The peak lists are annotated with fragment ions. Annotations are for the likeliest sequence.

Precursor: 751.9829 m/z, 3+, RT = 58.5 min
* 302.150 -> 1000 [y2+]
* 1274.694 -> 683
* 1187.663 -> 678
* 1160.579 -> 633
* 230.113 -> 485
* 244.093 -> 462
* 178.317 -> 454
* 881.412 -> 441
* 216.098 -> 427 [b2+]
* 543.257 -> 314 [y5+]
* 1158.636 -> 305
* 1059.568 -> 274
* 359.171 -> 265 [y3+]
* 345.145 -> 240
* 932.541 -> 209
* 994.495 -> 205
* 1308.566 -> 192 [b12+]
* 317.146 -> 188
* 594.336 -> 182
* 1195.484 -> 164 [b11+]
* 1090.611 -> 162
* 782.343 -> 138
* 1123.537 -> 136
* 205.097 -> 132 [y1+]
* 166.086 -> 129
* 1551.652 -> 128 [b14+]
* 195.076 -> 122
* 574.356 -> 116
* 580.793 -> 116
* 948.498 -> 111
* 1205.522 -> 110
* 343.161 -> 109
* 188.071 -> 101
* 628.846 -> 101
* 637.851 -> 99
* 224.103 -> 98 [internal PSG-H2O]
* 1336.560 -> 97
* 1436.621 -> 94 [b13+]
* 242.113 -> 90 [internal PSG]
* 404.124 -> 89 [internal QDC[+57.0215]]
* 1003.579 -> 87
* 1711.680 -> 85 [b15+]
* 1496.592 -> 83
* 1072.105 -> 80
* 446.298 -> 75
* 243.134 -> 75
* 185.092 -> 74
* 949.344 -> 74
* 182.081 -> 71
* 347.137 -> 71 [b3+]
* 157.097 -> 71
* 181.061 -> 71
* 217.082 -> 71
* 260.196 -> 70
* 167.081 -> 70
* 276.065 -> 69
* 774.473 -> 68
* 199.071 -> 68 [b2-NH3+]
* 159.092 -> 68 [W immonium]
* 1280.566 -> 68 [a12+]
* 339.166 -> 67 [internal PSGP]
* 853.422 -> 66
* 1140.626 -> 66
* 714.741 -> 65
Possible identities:
1) SQMSC[+57.0215]SGREATLQDC[+57.0215]PSGPW, 99%
Modifications: carbamidomethylation on C5 and carbamidomethylation on C15; Calculated monoisotopic mass: 2252.9249 Da; Bonds covered: 10 of 19; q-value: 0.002; Protein's organism: Homo sapiens; Measured neutral mass: 2252.927 Da; Stretches of unproven order: S1-Q2, S4-T11, P16-S17

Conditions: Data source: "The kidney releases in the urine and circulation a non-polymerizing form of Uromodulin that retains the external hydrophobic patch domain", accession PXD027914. Origin (species): Homo sapiens. Proteins were subjected to digestion with chymotrypsin. Fragmented using HCD.